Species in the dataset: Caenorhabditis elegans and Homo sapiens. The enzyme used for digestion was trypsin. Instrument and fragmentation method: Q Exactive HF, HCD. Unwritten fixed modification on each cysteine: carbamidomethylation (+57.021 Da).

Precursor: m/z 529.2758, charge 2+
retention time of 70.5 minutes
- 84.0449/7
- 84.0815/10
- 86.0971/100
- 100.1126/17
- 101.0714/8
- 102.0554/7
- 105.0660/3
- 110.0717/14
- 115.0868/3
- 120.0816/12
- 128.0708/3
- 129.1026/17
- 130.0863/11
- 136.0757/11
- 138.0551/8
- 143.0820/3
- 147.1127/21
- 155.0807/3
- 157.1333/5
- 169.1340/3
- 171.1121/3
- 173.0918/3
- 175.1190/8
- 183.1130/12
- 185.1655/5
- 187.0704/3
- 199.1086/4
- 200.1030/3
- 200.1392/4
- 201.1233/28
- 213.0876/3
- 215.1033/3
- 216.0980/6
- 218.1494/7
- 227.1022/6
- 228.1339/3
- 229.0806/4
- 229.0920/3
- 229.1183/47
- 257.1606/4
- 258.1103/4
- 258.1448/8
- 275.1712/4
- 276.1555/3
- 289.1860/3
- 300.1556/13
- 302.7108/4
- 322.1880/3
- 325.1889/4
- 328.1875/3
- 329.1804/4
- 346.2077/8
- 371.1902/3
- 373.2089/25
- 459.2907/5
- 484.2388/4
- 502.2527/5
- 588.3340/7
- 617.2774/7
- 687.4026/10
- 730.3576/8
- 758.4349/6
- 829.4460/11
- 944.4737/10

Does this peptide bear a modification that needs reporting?
No, nothing to report.

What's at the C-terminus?
Residue: lysine (K).

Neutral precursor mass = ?
Result 1056.537 Da; calc: (m/z − 1.00728) × 2.

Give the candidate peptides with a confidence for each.
IDVLDEPEK, near certain, 99%

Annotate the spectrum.
y1 = 147.1127 | y2 = 276.1555 | y3 = 373.2089 | y4 = 502.2527 | y5 = 617.2774 | y6 = 730.3576 | b2 = 229.1183 | b3 = 328.1875 | y1-H2O = 129.1026 | y1-NH3 = 130.0863 | y2-H2O = 258.1448 | y4-H2O = 484.2388 | a2 = 201.1233 | internal EP-CO = 199.1086 | internal DV = 215.1033 | internal EP = 227.1022 | imm. E-H2O = 84.0449 | imm. K-NH3 = 84.0815 | imm. L/I = 86.0971 | imm. E = 102.0554
Likely also present: LDAAVELAQK/2 at m/z 529.30, with y2 = 275.1712 | b3 = 300.1556 | y3 = 346.2077 | b4 = 371.1902 | y4 = 459.2907 | y5 = 588.3340 | y6 = 687.4026